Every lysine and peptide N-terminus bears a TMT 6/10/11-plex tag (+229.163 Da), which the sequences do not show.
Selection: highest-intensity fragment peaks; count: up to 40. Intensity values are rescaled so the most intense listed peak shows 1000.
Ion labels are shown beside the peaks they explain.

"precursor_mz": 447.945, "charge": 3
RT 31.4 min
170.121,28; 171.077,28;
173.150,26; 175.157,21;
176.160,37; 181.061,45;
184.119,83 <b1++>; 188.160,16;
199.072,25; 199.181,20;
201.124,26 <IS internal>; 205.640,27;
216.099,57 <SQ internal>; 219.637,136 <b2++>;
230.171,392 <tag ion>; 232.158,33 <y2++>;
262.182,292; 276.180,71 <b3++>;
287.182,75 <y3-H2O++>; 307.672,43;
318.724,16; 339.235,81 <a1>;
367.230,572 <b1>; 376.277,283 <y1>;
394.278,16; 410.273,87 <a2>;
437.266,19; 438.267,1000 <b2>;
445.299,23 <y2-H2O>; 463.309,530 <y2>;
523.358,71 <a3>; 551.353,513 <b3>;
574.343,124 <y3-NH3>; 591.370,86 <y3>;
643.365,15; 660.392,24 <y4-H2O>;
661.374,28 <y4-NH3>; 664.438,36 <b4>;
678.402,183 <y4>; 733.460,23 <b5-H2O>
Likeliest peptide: HALISQSK [99%]
Mods: only the fixed ones
Intensity explained: 87%
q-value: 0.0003
Species: Drosophila melanogaster
Observed mass: 1340.813 Da

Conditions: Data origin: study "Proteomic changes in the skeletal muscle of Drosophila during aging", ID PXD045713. The sample material stems from Drosophila melanogaster. Digestion: trypsin. For these measurements the instrument was Orbitrap Fusion and fragmentation was done by HCD.